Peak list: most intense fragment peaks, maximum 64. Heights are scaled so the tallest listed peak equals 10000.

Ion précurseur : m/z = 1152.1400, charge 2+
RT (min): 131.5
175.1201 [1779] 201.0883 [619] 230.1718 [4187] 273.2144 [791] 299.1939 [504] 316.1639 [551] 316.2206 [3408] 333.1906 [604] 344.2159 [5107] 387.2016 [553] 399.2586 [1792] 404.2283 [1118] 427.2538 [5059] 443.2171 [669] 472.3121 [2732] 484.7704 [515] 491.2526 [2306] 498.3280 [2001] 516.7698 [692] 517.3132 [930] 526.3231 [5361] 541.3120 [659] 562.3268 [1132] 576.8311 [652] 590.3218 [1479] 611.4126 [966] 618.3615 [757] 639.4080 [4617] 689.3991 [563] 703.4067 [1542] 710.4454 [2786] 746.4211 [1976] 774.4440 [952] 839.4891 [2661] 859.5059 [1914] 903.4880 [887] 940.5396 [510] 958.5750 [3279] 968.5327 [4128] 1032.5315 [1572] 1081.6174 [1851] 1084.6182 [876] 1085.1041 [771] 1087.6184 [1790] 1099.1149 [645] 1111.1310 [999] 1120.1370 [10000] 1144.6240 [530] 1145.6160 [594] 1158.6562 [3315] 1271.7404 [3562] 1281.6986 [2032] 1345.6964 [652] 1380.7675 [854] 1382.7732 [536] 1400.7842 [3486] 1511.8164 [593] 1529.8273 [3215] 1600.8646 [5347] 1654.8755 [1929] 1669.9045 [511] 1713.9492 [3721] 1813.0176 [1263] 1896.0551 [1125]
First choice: (+229.16)-NM(+15.99)VLAEELAEVLGATLAGTR
Est. probability: 0.99
Next best: none in contention
Theoretical neutral mass: 2302.2405 Da
Mass error: +10.8 ppm
Cleavages seen: 18 of 19
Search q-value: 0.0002
Source protein: Electron transfer flavoprotein alpha/beta-subunit (Dhaf_2775, B8FX80)
Location: 318-337
Species: Desulfitobacterium hafniense
Peak labels:
175.1201 [1779](y1) 201.0883 [619](internal-AE) 230.1718 [4187](intact tag) 273.2144 [791](none) 299.1939 [504](none) 316.1639 [551](y3-NH3) 316.2206 [3408](a1) 333.1906 [604](y3) 344.2159 [5107](b1) 387.2016 [553](y4-NH3) 399.2586 [1792](none) 404.2283 [1118](y4) 427.2538 [5059](b2-CH4SO) 443.2171 [669](internal-LAEE) 472.3121 [2732](none) 484.7704 [515](none) 491.2526 [2306](b2) 498.3280 [2001](none) 516.7698 [692](none) 517.3132 [930](y5) 526.3231 [5361](b3-CH4SO) 541.3120 [659](none) 562.3268 [1132](a3) 576.8311 [652](none) 590.3218 [1479](b3) 611.4126 [966](none) 618.3615 [757](y6) 639.4080 [4617](b4-CH4SO) 689.3991 [563](y7) 703.4067 [1542](b4) 710.4454 [2786](b5-CH4SO) 746.4211 [1976](y8) 774.4440 [952](b5) 839.4891 [2661](b6-CH4SO) 859.5059 [1914](y9) 903.4880 [887](b6) 940.5396 [510](none) 958.5750 [3279](y10) 968.5327 [4128](b7-CH4SO) 1032.5315 [1572](b7) 1081.6174 [1851](b8-CH4SO) 1084.6182 [876](none) 1085.1041 [771](none) 1087.6184 [1790](y11) 1099.1149 [645](none) 1111.1310 [999](none) 1120.1370 [10000](precursor-CH4SO++) 1144.6240 [530](none) 1145.6160 [594](b8) 1158.6562 [3315](y12) 1271.7404 [3562](y13) 1281.6986 [2032](b10-CH4SO) 1345.6964 [652](b10) 1380.7675 [854](b11-CH4SO) 1382.7732 [536](y14-H2O) 1400.7842 [3486](y14) 1511.8164 [593](y15-H2O) 1529.8273 [3215](y15) 1600.8646 [5347](y16) 1654.8755 [1929](none) 1669.9045 [511](none) 1713.9492 [3721](y17) 1813.0176 [1263](y18) 1896.0551 [1125](y19-CH4SO)

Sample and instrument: Material from Desulfitobacterium hafniense DCB-2 was analysed. Proteins were digested with trypsin. Instrument used: Orbitrap Fusion Lumos. Fragmentation used: HCD.